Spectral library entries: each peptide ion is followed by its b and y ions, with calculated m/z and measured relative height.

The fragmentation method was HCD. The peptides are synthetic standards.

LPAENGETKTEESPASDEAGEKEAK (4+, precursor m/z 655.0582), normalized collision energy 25
Ion at 211.144, int. 36 [b2]
Ion at 218.150, int. 70 [y2]
Ion at 366.698, int. 51 [y7 2+]
Ion at 411.224, int. 17 [b4]
Ion at 431.219, int. 49 [y8 2+]
Ion at 488.733, int. 27 [y9 2+]
Ion at 532.249, int. 23 [y10 2+]
Ion at 559.920, int. 32 [y16 3+]
Ion at 616.294, int. 79 [y12 2+]
Ion at 636.301, int. 63 [y18 3+]
Ion at 659.810, int. 41 [y13 2+]
Ion at 661.352, int. 33 [y6]
Ion at 698.322, int. 32 [y20 3+]
Ion at 724.331, int. 25 [y14 2+]
Ion at 732.389, int. 45 [y7]
Ion at 779.351, int. 38 [y22 3+]
Ion at 788.852, int. 24 [y15 2+]
Ion at 800.694, int. 47 [b23 3+]
Ion at 803.030, int. 100 [y23 3+]
Ion at 835.381, int. 63 [y24 3+]
Ion at 839.376, int. 54 [y16 2+]
Ion at 878.897, int. 24 [b17 2+]

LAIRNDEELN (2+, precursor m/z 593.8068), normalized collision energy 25
Ion at 133.061, int. 17 [y1]
Ion at 185.128, int. 10 [b2]
Ion at 246.145, int. 9 [y2]
Ion at 298.213, int. 1 [b3]
Ion at 342.195, int. 1 [b6 2+]
Ion at 375.187, int. 1 [y3]
Ion at 406.717, int. 6 [b7 2+]
Ion at 454.314, int. 4 [b4]
Ion at 471.238, int. 48 [b8 2+]
Ion at 501.746, int. 1 [y8 2+]
Ion at 504.230, int. 1 [y4]
Ion at 527.780, int. 15 [b9 2+]
Ion at 537.265, int. 1 [y9 2+]
Ion at 568.357, int. 2 [b5]
Ion at 683.383, int. 5 [b6]
Ion at 733.300, int. 1 [y6]
Ion at 812.426, int. 19 [b7]
Ion at 889.401, int. 2 [y7]
Ion at 941.469, int. 100 [b8]
Ion at 1002.485, int. 3 [y8]
Ion at 1054.553, int. 25 [b9]
Ion at 1073.522, int. 1 [y9]

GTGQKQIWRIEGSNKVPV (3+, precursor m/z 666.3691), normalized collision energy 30
Ion at 118.086, int. 1 [y1]
Ion at 159.076, int. 1 [b2]
Ion at 215.139, int. 100 [y2]
Ion at 314.207, int. 3 [y3]
Ion at 344.156, int. 1 [b4]
Ion at 472.251, int. 1 [b5]
Ion at 528.291, int. 1 [b9 2+]
Ion at 584.833, int. 1 [b10 2+]
Ion at 600.310, int. 2 [b6]
Ion at 649.354, int. 2 [b11 2+]
Ion at 677.865, int. 1 [b12 2+]
Ion at 713.394, int. 2 [b7]
Ion at 721.381, int. 3 [b13 2+]
Ion at 763.428, int. 1 [y13 2+]
Ion at 778.402, int. 8 [b14 2+]
Ion at 827.475, int. 1 [y14 2+]
Ion at 842.450, int. 28 [b15 2+]
Ion at 891.984, int. 40 [b16 2+]
Ion at 899.473, int. 1 [b8]
Ion at 920.015, int. 1 [y16 2+]
Ion at 1055.574, int. 1 [b9]
Ion at 1168.659, int. 1 [b10]
Ion at 1297.701, int. 1 [b11]

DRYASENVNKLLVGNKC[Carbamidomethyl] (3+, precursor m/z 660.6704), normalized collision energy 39
Ion at 179.048, int. 100 [y1]
Ion at 272.135, int. 14 [b2]
Ion at 307.143, int. 37 [y2]
Ion at 418.680, int. 3 [b7 2+]
Ion at 421.186, int. 8 [y3]
Ion at 435.199, int. 5 [b3]
Ion at 468.215, int. 4 [b8 2+]
Ion at 478.208, int. 25 [y4]
Ion at 506.236, int. 18 [b4]
Ion at 577.276, int. 21 [y5]
Ion at 589.283, int. 5 [b10 2+]
Ion at 593.268, int. 18 [b5]
Ion at 645.826, int. 23 [b11 2+]
Ion at 690.360, int. 20 [y6]
Ion at 702.367, int. 4 [b12 2+]
Ion at 722.310, int. 51 [b6]
Ion at 803.444, int. 11 [y7]
Ion at 836.353, int. 77 [b7]
Ion at 931.539, int. 3 [y8]
Ion at 935.422, int. 20 [b8]
Ion at 1049.465, int. 30 [b9]
Ion at 1177.560, int. 9 [b10]
Ion at 1387.736, int. 2 [y12]

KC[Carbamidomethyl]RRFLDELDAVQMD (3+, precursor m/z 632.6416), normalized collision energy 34
Ion at 134.045, int. 12 [y1]
Ion at 265.085, int. 19 [y2]
Ion at 393.144, int. 1 [y3]
Ion at 445.234, int. 4 [b3]
Ion at 488.761, int. 25 [b7 2+]
Ion at 553.282, int. 7 [b8 2+]
Ion at 609.824, int. 4 [b9 2+]
Ion at 667.338, int. 100 [b10 2+]
Ion at 702.856, int. 66 [b11 2+]
Ion at 752.390, int. 41 [b12 2+]
Ion at 804.396, int. 2 [y13 2+]
Ion at 816.420, int. 48 [b13 2+]

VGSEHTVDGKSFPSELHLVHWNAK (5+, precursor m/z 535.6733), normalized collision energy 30
Ion at 147.113, int. 21 [y1]
Ion at 157.097, int. 16 [b2]
Ion at 218.150, int. 7 [y2]
Ion at 219.115, int. 17 [y5 3+]
Ion at 244.129, int. 6 [b3]
Ion at 255.619, int. 5 [b5 2+]
Ion at 306.143, int. 7 [b6 2+]
Ion at 328.169, int. 8 [y5 2+]
Ion at 332.193, int. 7 [y3]
Ion at 377.703, int. 6 [y6 2+]
Ion at 477.589, int. 46 [y12 3+]
Ion at 502.775, int. 16 [y8 2+]
Ion at 518.272, int. 33 [y4]
Ion at 559.317, int. 14 [y9 2+]
Ion at 617.328, int. 39 [y16 3+]
Ion at 623.838, int. 12 [y10 2+]
Ion at 655.331, int. 35 [y5]
Ion at 655.671, int. 12 [y17 3+]
Ion at 667.354, int. 31 [y11 2+]
Ion at 688.694, int. 10 [y18 3+]
Ion at 710.347, int. 17 [b7]
Ion at 715.881, int. 100 [y12 2+]
Ion at 722.376, int. 27 [y19 3+]
Ion at 754.399, int. 37 [y6]
Ion at 789.415, int. 24 [y13 2+]
Ion at 832.931, int. 37 [y14 2+]
Ion at 867.484, int. 22 [y7]
Ion at 1004.542, int. 11 [y8]

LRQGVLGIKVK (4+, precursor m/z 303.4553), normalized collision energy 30
Ion at 135.600, int. 1 [b2 2+]
Ion at 147.113, int. 28 [y1]
Ion at 199.629, int. 3 [b3 2+]
Ion at 228.140, int. 4 [b4 2+]
Ion at 244.184, int. 4 [y4 2+]
Ion at 246.181, int. 34 [y2]
Ion at 270.192, int. 25 [b2]
Ion at 272.694, int. 21 [y5 2+]
Ion at 277.674, int. 1 [b5 2+]
Ion at 329.237, int. 16 [y6 2+]
Ion at 366.577, int. 1 [y10 3+]
Ion at 374.276, int. 49 [y3]
Ion at 455.272, int. 36 [b4]
Ion at 487.360, int. 14 [y4]
Ion at 544.382, int. 100 [y5]
Ion at 554.341, int. 12 [b5]
Ion at 657.466, int. 20 [y6]
Ion at 724.446, int. 4 [b7]

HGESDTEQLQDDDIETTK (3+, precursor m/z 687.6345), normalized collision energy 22
Ion at 147.113, int. 11 [y1]
Ion at 248.160, int. 5 [y2]
Ion at 349.208, int. 16 [y3]
Ion at 378.643, int. 23 [b7 2+]
Ion at 442.673, int. 43 [b8 2+]
Ion at 478.251, int. 14 [y4]
Ion at 499.215, int. 51 [b9 2+]
Ion at 526.189, int. 5 [b5]
Ion at 532.741, int. 30 [y9 2+]
Ion at 563.244, int. 9 [b10 2+]
Ion at 589.283, int. 32 [y10 2+]
Ion at 591.335, int. 6 [y5]
Ion at 620.757, int. 5 [b11 2+]
Ion at 627.237, int. 17 [b6]
Ion at 653.312, int. 21 [y11 2+]
Ion at 706.362, int. 10 [y6]
Ion at 735.784, int. 9 [b13 2+]
Ion at 756.279, int. 40 [b7]
Ion at 792.326, int. 6 [b14 2+]
Ion at 821.389, int. 25 [y7]
Ion at 884.338, int. 100 [b8]
Ion at 936.416, int. 85 [y8]
Ion at 997.422, int. 27 [b9]
Ion at 1064.474, int. 68 [y9]
Ion at 1177.558, int. 18 [y10]